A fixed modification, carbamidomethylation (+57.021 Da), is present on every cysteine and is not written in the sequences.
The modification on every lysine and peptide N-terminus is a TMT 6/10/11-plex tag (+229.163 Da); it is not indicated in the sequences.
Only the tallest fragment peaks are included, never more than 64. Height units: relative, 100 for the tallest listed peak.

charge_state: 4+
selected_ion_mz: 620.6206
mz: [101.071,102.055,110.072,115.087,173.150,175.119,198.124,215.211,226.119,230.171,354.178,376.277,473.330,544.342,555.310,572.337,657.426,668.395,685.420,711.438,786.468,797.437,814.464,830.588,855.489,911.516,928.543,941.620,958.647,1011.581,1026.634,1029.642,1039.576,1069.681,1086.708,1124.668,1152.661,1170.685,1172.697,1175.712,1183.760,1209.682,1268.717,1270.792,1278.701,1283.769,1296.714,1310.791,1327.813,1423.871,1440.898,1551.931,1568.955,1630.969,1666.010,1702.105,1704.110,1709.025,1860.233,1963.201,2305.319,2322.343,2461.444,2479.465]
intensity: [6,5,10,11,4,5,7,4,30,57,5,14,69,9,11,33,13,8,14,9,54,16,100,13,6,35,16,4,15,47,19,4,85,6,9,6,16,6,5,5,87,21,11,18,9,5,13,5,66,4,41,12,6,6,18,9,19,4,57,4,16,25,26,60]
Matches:
1. RGELEPQLGSPQQKPK [almost certain]
Modifications: only the fixed ones; Precursor mass error: +0.2 ppm; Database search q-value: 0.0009; Source protein: von Willebrand factor A domain-containing protein 8 (VWA8, A3KMH1); Protein positions: 1698-1713
Explained peaks:
m/z 101.071: immonium Q
m/z 102.055: immonium E
m/z 198.124: int(PQ-CO)
m/z 226.119: int(PQ)
m/z 230.171: whole tag
m/z 354.178: int(PQQ)
m/z 376.277: y1
m/z 473.330: y2
m/z 544.342: a3
m/z 555.310: b3-NH3
m/z 572.337: b3
m/z 657.426: a4
m/z 668.395: b4-NH3
m/z 685.420: b4
m/z 711.438: int(PQQK)
m/z 786.468: a5
m/z 797.437: b5-NH3
m/z 814.464: b5
m/z 830.588: y3
m/z 911.516: b6
m/z 941.620: y4-NH3
m/z 958.647: y4
m/z 1011.581: a7
m/z 1039.576: b7
m/z 1069.681: y5-NH3
m/z 1086.708: y5
m/z 1124.668: a8
m/z 1152.661: b8
m/z 1183.760: y6
m/z 1209.682: b9
m/z 1268.717: a10
m/z 1270.792: y7
m/z 1278.701: b10-H2O
m/z 1296.714: b10
m/z 1310.791: y8-NH3
m/z 1327.813: y8
m/z 1423.871: y9-NH3
m/z 1440.898: y9
m/z 1551.931: y10-NH3
m/z 1568.955: y10
m/z 1666.010: y11
m/z 2479.465: prec

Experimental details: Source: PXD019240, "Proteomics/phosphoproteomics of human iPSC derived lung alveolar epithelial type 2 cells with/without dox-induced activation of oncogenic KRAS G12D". The sample was sourced from Homo sapiens. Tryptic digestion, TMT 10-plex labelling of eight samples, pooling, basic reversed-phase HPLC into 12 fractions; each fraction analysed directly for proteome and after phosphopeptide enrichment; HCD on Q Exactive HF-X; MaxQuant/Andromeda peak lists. Sample conditions: strain: iPSC line with NKX2-1 GFP and SFTPC tdTomato reporters; material: iPSC-derived alveolar epithelial type 2 cells; genotype: doxycycline-inducible KRAS G12D in AAVS1; extract: whole proteome; tmt mix: doxycycline vs vehicle. For digestion, trypsin was used. Recorded on Q Exactive HF-X. Processing: isotope clusters collapsed and converted to charge 1; other peaks left as measured.